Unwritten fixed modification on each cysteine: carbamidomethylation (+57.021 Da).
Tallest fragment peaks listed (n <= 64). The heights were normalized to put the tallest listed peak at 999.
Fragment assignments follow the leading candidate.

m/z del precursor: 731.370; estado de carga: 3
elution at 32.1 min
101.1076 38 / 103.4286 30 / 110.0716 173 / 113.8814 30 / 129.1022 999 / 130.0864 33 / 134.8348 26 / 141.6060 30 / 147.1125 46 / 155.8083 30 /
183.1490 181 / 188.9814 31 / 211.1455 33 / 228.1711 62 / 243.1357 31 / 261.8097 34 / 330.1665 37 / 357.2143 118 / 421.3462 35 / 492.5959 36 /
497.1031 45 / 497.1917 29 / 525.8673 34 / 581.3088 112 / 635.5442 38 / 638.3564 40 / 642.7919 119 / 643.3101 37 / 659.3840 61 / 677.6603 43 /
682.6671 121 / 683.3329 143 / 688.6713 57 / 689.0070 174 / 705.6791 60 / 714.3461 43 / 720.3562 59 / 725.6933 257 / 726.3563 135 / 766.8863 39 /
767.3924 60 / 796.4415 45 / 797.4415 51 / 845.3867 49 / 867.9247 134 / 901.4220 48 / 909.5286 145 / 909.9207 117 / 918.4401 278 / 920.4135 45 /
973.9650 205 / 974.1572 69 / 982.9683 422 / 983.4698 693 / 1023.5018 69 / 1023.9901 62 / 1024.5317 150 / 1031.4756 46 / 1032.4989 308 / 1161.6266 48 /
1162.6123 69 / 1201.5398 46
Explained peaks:
mz,ion
101.1076,a1
110.0716,imm(H)
129.1022,y1-H2O
130.0864,y1-NH3
147.1125,y1
211.1455,b2-NH3
228.1711,b2
243.1357,int EI
330.1665,int VET
357.2143,b3
581.3088,y9 2+
659.3840,y5
688.6713,y17 3+
725.6933,parent-NH3 3+
766.8863,y12 2+
767.3924,y12 2+ M+1
796.4415,y6
867.9247,y14 2+
909.5286,y7
909.9207,y15-NH3 2+
918.4401,y15 2+
973.9650,y16-H2O 2+
982.9683,y16 2+
983.4698,y16 2+ M+1
1023.5018,b17 2+
1023.9901,y17-NH3 2+
1031.4756,b9
1032.4989,y17 2+
1161.6266,y9
Call: KVETSDEEIHDLHQRIDK - almost certain
Chemical formula: C92H150N28O34
Monoisotopic mass: 2191.0869 Da
Matched intensity: 69%
Source protein: Epoxide hydrolase 1 (EPHX1, P07099)
Measured neutral mass: 2191.088 Da

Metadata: The specimen is from Homo sapiens. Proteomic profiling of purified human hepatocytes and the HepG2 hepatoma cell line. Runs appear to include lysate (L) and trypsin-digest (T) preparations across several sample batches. Conditions of this sample: method: Q Exactive, LC-MS/MS. Fragmentation method: HCD.